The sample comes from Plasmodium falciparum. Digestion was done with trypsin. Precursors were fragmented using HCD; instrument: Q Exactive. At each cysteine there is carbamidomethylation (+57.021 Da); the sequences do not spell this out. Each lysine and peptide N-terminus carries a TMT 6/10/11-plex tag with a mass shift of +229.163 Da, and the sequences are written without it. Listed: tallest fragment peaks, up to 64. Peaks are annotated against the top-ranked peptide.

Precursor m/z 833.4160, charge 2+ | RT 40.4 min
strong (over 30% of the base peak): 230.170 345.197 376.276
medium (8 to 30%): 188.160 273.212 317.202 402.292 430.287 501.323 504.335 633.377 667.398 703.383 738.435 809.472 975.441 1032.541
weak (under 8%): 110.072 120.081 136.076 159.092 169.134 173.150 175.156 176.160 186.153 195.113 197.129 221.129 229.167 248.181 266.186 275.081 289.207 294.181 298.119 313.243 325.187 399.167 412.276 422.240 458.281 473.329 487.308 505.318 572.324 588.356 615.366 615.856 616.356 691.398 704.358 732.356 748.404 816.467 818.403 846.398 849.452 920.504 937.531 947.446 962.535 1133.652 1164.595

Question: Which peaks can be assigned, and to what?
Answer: 376.276 [y1 +K], 505.318 [y2 +E], 691.398 [y3 +W], 345.197 [b1 +D], 458.281 [b2 +I], 572.324 [b3 +N], 732.356 [b4 +C], 846.398 [b5 +N], 975.441 [b6 +E], 487.308 [y2-H2O], 317.202 [a1], 430.287 [a2], 704.358 [a4], 818.403 [a5], 947.446 [a6], 159.092 [imm(W)], 230.170 [cleaved tag]

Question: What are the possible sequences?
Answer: DINCNEWEK
Certainty: almost certain
Other contenders: nothing close

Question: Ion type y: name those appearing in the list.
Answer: y1, y2 and y3.

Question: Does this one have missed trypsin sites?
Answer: No, none.